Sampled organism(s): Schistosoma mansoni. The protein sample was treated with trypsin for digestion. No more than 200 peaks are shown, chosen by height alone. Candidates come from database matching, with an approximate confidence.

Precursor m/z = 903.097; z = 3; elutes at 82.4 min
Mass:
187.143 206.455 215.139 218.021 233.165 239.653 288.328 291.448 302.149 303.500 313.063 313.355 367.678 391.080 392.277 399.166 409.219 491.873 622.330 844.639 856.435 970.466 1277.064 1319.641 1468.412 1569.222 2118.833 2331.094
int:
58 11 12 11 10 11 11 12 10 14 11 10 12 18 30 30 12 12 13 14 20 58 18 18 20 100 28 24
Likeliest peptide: TLEPWDVEYALEQYNYAVNYAR [60%]
Neutral mass: 2706.269 Da
Fragment assignments: 409.219 y3, 622.330 y5, 856.435 y7, 215.139 b2, 970.466 b8, 187.143 a2, 399.166 internal PWD